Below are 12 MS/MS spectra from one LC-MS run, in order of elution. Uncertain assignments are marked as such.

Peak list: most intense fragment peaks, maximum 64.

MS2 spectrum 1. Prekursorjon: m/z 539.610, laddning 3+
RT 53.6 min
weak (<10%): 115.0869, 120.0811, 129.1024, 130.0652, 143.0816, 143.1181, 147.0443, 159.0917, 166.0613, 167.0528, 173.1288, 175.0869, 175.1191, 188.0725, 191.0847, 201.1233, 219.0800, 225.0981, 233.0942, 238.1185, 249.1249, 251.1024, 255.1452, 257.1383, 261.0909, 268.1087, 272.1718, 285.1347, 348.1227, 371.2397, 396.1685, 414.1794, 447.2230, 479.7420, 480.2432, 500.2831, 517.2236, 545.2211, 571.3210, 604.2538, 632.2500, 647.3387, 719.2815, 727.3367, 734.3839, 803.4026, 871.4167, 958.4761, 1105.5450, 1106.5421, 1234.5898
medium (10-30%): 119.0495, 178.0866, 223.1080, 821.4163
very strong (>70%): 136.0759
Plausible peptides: none found

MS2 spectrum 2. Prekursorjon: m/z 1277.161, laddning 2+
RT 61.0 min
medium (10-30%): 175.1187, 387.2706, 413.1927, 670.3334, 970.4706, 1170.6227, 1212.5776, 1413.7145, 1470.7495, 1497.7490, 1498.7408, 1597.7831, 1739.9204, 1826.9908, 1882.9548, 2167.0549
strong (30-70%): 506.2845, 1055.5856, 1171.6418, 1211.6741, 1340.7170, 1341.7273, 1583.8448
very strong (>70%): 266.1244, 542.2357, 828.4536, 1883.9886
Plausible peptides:
- GAHFEKGSGVLEGIDVQPASADVLR at M+1, 0.90
What each peak is:
- y1 +R, 175.1187
- y3 +VL, 387.2706
- y8, 828.4536
- y10 +VQ, 1055.5856
- y11 +D, 1170.6227
- y13 +GI, 1340.7170
- b3 +GAH, 266.1244
- b4 +F, 413.1927
- b5 +E, 542.2357
- b6 +K, 670.3334
- b10, 970.4706
- b15, 1497.7490
- y13 M+1, 1341.7273
- b15 M+1, 1498.7408

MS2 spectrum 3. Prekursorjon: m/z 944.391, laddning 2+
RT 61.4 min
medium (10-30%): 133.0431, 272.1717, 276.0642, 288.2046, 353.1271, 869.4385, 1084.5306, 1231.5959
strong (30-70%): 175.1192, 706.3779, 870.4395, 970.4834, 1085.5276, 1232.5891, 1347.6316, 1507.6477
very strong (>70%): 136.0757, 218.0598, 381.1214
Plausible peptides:
- C[Carbamidomethyl]GYC[Carbamidomethyl]DFNTYTSTELR at M+1, 0.95
What each peak is:
- y1 +R, 175.1192
- y2 +L, 288.2046
- y6, 706.3779
- y7 +Y, 869.4385
- y8 +T, 970.4834
- y9 +N, 1084.5306
- y10 +F, 1231.5959
- b2 +C[Carbamidomethyl]G, 218.0598
- b3 +Y, 381.1214
- a1, 133.0431
- a3, 353.1271
- internal C[Carbamidomethyl]D, 276.0642
- Y immonium, 136.0757
- y7 M+1, 870.4395
- y9 M+1, 1085.5276
- y10 M+1, 1232.5891

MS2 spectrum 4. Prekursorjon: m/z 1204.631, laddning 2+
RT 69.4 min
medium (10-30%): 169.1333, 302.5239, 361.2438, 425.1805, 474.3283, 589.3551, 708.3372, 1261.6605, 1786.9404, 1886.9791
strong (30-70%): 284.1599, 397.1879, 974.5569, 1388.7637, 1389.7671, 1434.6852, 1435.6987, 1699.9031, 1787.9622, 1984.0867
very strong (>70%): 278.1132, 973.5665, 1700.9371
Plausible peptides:
- GGYFPVSPVDKTADLRDDITLK at M+1, 0.90
What each peak is:
- y3 +TLK, 361.2438
- y4 +I, 474.3283
- y5 +D, 589.3551
- y8 +LRD, 973.5665
- y12, 1388.7637
- y15 +PVD, 1699.9031
- y16 +S, 1786.9404
- b3 +GGY, 278.1132
- b4 +F, 425.1805
- b7 +PVS, 708.3372
- b14, 1434.6852
- a4, 397.1879
- internal PVS, 284.1599
- y12 M+1, 1389.7671
- b14 M+1, 1435.6987

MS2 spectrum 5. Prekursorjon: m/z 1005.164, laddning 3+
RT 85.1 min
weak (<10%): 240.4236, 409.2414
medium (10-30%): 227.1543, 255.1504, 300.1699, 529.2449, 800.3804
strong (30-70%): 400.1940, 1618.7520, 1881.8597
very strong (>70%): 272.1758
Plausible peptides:
- RQDEIGTPFC[Carbamidomethyl]VTVDFDSLDDRAVTVR at M+2, 0.60
- another sequence or form, 0.40
What each peak is:
- b3 +RQD, 400.1940
- b4 +E, 529.2449
- b7 +IGT, 800.3804
- b14, 1618.7520

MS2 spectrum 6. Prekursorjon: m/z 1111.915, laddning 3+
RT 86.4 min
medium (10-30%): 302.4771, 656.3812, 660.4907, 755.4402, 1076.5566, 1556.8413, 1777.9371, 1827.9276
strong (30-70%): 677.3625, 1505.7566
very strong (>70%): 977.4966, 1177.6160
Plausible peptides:
- RATVDIVSGSTLVDAAGDVNTITVNSVSGGTTVR at M+1, 0.55
- RATVDIVSGSTLVDAAGDVN[Deamidated]TITVNSVSGGTTVR, 0.05
- another sequence or form, 0.40
What each peak is for the leading candidate:
- y7, 677.3625
- y10 +NSV, 977.4966
- y11 +V, 1076.5566
- y12 +T, 1177.6160
- b6, 656.3812
- b7 +V, 755.4402
- b16, 1556.8413
- b19 +GDV, 1827.9276

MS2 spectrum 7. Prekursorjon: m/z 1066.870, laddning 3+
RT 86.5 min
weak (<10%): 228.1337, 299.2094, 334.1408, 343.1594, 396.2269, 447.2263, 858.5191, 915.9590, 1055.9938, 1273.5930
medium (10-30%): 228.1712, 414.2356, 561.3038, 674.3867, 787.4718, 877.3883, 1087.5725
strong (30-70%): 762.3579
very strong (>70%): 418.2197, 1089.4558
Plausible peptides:
- VKADFILANDPDADRLAVAIPDDSAADGWR at M+1, 0.85
- another sequence or form, 0.15
What each peak is:
- y3 +GWR, 418.2197
- y7, 762.3579
- y8 +D, 877.3883
- y10 +PD, 1089.4558
- y12 +AI, 1273.5930
- y20++, 1055.9938
- b2 +VK, 228.1712
- b3 +A, 299.2094
- b4 +D, 414.2356
- b5 +F, 561.3038
- b6 +I, 674.3867
- b7 +L, 787.4718
- b8 +A, 858.5191
- b10 +ND, 1087.5725
- b4-H2O, 396.2269
- internal ADF, 334.1408
- internal ADFI, 447.2263

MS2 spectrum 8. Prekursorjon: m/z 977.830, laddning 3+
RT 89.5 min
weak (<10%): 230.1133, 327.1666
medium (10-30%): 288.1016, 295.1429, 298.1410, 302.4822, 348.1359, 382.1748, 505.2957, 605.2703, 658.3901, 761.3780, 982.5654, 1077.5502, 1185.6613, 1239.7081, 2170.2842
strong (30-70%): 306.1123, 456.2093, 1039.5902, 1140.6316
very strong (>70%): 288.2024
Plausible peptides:
- GTM[Oxidation]LDASTVFYMDKLVTGPAGVGVVDIR at M+3, 0.90
What each peak is:
- y2 +IR, 288.2024
- y6, 658.3901
- y10, 982.5654
- y11 +G, 1039.5902
- y12 +T, 1140.6316
- y13 +V, 1239.7081
- b3 +GTM[Oxidation], 306.1123
- b6 +LDA, 605.2703
- b3-H2O, 288.1016
- internal TGPA, 327.1666

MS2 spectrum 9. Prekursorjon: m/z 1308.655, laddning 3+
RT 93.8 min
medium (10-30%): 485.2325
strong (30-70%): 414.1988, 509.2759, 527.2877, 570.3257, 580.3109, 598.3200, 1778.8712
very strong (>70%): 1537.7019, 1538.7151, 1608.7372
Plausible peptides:
- AGEGVLAPLGAPAPVGQYVC[Carbamidomethyl]HVAVAPNGSALIASC[Carbamidomethyl]YGDGR at M+2, 0.60
- another sequence or form, 0.40
What each peak is:
- y15, 1537.7019
- y16 +A, 1608.7372
- y18 +AV, 1778.8712
- b5, 414.1988
- b6 +L, 527.2877
- b7 +A, 598.3200
- b6-H2O, 509.2759
- b7-H2O, 580.3109
- a7, 570.3257
- y15 M+1, 1538.7151

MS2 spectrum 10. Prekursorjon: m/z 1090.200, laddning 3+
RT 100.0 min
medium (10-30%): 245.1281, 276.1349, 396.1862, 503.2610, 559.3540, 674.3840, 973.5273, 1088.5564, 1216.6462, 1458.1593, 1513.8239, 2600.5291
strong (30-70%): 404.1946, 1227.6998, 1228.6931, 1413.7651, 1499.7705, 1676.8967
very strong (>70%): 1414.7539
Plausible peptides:
- VTSGSPFAYYHLGMAWPADKDAIDDIISAR at M+1, 0.60
- another sequence or form, 0.40
What each peak is:
- y5, 559.3540
- y6 +D, 674.3840
- y9 +AID, 973.5273
- y10 +D, 1088.5564
- y11 +K, 1216.6462
- y14 +PAD, 1499.7705

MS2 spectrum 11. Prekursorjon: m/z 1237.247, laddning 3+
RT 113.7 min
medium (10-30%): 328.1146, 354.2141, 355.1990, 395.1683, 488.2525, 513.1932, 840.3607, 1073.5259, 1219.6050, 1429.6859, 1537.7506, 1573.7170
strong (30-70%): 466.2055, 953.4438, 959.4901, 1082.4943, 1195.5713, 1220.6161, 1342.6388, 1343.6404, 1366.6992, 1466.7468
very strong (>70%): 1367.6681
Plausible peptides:
- AGHEAPYNIELFSGSPDDANSAVFFN[Deamidated]GAMDVLQPK, 0.35
- AGHEAPYNIELFSGSPDDANSAVFFNGAMDVLQ[Deamidated]PK, 0.30
- another sequence or form, 0.35
What each peak is for the leading candidate:
- y10, 1073.5259
- y11 +F, 1220.6161
- y12 +F, 1367.6681
- y13 +V, 1466.7468
- y14 +A, 1537.7506
- b4, 395.1683
- b5 +A, 466.2055
- b8 +PYN, 840.3607
- b9 +I, 953.4438
- b10 +E, 1082.4943
- b11 +L, 1195.5713
- b12 +F, 1342.6388
- b13 +S, 1429.6859
- b15 +GS, 1573.7170
- y3-H2O, 354.2141
- y3-NH3, 355.1990
- internal PDD, 328.1146
- internal PYNI, 488.2525
- internal PDDAN, 513.1932
- b12 M+1, 1343.6404

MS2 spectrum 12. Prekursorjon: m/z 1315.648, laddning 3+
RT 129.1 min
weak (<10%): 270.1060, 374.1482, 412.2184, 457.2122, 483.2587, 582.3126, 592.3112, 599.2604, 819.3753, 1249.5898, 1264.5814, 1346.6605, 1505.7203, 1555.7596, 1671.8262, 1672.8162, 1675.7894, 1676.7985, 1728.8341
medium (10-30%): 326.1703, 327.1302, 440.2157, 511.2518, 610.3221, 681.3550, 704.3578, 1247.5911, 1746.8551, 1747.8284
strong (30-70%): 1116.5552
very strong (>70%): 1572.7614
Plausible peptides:
- GGMQPQSFSETLLEGLAP[Oxidation]DGGLAVPEVMPTVDGETLER at M+1, 0.90
What each peak is:
- y6, 704.3578
- y7 +D, 819.3753
- y10 +PTV, 1116.5552
- y11 +M, 1247.5911
- y12 +V, 1346.6605
- y14 +PE, 1572.7614
- y15 +V, 1671.8262
- b4, 374.1482
- b6 +PQ, 599.2604
- b16, 1675.7894
- b17 +A, 1746.8551
- b17-H2O, 1728.8341
- internal VPE, 326.1703
- internal PEVM, 457.2122
- y15 M+1, 1672.8162
- b16 M+1, 1676.7985

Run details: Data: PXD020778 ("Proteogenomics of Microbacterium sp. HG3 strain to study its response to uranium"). Sample species: Microbacterium sp. The sample: strain: HG3. Enzyme: trypsin. Data were collected on Q Exactive HF.